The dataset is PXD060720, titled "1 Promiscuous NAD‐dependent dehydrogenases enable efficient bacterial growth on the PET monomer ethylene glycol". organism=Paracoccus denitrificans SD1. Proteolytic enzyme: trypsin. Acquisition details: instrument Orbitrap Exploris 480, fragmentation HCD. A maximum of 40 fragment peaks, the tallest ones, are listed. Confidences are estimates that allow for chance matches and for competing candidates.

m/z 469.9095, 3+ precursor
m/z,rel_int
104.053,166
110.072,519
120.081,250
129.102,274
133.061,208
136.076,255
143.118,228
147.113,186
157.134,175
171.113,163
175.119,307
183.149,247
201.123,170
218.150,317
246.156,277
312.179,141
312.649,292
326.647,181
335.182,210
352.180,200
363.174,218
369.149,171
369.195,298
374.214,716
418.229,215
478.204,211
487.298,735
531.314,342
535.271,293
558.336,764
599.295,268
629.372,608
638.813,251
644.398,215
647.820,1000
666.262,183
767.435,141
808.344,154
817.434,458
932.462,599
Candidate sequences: {"LPGAHN[+0.9840]GMAALQAR": 0.99}
Modifications: deamidation on N6
Precursor error: -1.6 ppm
Explained intensity: 56%
Bond coverage: 10 of 13
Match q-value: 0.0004
From protein: Methylisocitrate lyase (Pden_1346, A1B1Q6)
Neutral mass: 1406.707 Da
Residues whose order the peaks leave open: G3-H5, G7-M8
Peak assignments:
104.053  Imm-M
110.072  Imm-H
175.119  y1
183.149  a2
246.156  y2
363.174  internal-PGAH
374.214  y3
478.204  internal-PGAHN[+0.9840]
487.298  y4
558.336  y5
599.295  y12++
629.372  y6
647.820  y13++
817.434  y8
932.462  y9